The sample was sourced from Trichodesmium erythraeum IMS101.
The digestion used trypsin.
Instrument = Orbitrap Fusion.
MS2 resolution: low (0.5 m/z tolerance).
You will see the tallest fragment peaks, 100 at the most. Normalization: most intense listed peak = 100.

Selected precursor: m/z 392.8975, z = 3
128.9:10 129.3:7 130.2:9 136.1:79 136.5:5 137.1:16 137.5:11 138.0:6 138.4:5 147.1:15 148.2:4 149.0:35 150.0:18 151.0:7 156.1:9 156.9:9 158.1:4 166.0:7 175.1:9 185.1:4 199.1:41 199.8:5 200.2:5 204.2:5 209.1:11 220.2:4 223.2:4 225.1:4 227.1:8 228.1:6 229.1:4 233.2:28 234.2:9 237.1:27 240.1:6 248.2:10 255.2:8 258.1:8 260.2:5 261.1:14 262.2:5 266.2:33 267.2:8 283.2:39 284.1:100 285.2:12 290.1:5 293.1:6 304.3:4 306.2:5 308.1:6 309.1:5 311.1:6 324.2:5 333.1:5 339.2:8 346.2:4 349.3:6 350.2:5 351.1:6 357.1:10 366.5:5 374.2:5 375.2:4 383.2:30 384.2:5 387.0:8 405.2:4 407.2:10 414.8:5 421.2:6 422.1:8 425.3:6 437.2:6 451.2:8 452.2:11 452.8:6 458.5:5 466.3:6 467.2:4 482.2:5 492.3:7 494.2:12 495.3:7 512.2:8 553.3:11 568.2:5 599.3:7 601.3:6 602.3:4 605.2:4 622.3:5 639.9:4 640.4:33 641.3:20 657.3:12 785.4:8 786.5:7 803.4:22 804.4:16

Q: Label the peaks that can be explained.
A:
y1 +K: 147.1
y2 +H: 284.1
y3 +V: 383.2
y5 +GI: 553.3
y6 +S: 640.4
y7 +Y: 803.4
b2 +IL: 227.1
b3 +F: 374.2
y2-H2O: 266.2
y7-H2O: 785.4
b2-H2O: 209.1
a2: 199.1
a3: 346.2
parent-H2O^3+: 387.0
immonium Y: 136.1
y3 isotope: 384.2

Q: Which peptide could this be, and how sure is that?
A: ILFYSGIVHK
Match probability: 0.99

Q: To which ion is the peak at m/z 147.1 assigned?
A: At m/z 147.1: y1, corresponding to the last residue (K), charge 1+.